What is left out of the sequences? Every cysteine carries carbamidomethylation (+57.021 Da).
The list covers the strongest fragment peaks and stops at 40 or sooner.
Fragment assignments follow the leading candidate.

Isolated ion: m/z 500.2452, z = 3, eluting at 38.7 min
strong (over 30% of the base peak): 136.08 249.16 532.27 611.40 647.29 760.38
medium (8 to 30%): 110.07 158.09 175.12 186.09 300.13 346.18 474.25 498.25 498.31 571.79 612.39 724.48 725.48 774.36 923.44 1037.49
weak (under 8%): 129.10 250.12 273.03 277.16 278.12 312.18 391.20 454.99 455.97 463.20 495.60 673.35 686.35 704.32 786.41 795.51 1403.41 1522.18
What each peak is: y1 +R at 175.12, y2 +H at 312.18, y4 +GY at 532.27, y5 +D at 647.29, y6 +I at 760.38, y7 +Y at 923.44, y8 +N at 1037.49, b2 +YI at 277.16, b3 +N at 391.20, y1-NH3 at 158.09, a2 at 249.16, int. NA at 186.09, int. NY-CO at 250.12, int. NY at 278.12, int. NAN at 300.13, int. NANY at 463.20, immonium H at 110.07, immonium Y at 136.08
ID: YINANYIDGYHR (0.99)
Modified residues: none
Chemical formula: C68H95N19O20
Calculated monoisotopic mass: 1497.7001 Da
Share of listed intensity explained: 69%
Backbone bonds with an ion: 9 of 11
Precursor neutral mass: 1497.714 Da
Order not fixed by the main ion series: Y1-I2, G9-Y10

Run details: Material from Homo sapiens was analysed. Dissociation method: HCD.